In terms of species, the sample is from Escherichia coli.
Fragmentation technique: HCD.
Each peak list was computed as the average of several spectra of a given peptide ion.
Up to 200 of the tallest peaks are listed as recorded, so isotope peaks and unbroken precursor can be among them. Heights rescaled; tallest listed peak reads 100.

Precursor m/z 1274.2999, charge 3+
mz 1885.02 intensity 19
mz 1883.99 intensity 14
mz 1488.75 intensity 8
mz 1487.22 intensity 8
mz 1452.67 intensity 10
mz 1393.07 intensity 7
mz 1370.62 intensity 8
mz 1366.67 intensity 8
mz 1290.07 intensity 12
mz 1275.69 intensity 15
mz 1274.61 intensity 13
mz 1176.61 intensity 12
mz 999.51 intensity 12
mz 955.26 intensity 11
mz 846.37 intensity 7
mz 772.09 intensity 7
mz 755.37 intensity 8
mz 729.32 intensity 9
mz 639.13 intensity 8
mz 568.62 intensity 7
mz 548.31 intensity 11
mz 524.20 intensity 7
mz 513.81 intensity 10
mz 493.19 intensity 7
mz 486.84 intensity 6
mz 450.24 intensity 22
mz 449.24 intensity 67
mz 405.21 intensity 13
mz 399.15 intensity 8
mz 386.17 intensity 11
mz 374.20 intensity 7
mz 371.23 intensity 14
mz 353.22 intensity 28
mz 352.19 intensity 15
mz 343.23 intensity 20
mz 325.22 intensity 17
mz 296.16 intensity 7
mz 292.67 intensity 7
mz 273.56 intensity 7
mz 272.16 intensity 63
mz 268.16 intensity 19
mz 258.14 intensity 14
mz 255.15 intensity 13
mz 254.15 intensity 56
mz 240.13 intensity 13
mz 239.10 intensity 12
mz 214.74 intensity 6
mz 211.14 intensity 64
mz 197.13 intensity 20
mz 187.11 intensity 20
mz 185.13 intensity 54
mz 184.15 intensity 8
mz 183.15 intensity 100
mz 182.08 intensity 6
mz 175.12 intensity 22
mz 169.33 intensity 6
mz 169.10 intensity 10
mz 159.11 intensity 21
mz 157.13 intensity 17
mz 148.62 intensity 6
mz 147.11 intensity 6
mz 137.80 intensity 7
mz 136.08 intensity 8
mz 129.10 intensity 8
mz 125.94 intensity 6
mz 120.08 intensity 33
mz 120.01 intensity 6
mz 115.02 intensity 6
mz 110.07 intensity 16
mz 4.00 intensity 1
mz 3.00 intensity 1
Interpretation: LASVFSSTGTGGGQEQTITSTWTTLAHHGM(+15.99)VIVPIGY, probability 60% or another sequence or form, probability 40%
Fragment assignments: imm H = 110.07; imm F = 120.08; imm Y = 136.08; a2 = 157.13; y1 = 182.08; b2 = 185.13; y2 = 239.10; int. ASV-H2O = 240.13; b3-H2O = 254.15; b3-H2O iso1 = 255.15; int. ASV = 258.14; int. PIG = 268.16; b3 = 272.16; a4 = 343.23; y3 = 352.19; b4-H2O = 353.22; b4 = 371.23; int. QEQ = 386.17; int. ASVF = 405.21; y4 = 449.24; y4 iso1 = 450.24; y5 = 548.31